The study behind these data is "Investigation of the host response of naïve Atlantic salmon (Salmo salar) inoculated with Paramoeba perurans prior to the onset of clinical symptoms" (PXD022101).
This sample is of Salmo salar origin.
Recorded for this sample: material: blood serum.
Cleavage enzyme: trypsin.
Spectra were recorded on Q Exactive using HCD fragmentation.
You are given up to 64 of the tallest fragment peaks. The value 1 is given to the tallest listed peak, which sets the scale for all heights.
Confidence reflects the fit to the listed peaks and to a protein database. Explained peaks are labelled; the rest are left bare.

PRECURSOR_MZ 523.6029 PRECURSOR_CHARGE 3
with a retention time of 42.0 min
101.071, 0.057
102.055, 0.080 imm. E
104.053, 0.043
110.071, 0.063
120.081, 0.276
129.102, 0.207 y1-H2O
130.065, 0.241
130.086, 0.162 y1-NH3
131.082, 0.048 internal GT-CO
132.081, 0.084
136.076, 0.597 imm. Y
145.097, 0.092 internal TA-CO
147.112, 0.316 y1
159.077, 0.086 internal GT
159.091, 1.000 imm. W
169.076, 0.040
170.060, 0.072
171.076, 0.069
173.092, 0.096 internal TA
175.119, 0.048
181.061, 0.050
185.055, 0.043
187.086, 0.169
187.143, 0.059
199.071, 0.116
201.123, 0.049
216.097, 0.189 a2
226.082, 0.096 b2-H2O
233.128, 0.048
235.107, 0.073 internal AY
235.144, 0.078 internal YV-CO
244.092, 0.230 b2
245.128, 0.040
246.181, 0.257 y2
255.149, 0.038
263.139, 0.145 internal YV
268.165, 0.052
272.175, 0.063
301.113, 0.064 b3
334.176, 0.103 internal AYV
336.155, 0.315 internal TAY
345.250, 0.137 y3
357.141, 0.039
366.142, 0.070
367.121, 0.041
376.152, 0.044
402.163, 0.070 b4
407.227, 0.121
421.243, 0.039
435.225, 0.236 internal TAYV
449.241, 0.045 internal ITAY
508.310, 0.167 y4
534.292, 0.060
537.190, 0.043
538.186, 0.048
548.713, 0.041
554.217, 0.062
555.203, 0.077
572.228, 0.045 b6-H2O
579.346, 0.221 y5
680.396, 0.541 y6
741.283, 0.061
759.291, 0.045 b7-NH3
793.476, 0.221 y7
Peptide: NEGTSTWITAYVVK (confidence 0.99)
Calculated monoisotopic mass: 1567.7882 Da
Explained intensity: 71%
Backbone bonds with an ion: 10 of 13
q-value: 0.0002
Organism: Salmo salar
Observed mass: 1567.787 Da
Order not fixed by the main ion series: N1-E2, S5-W7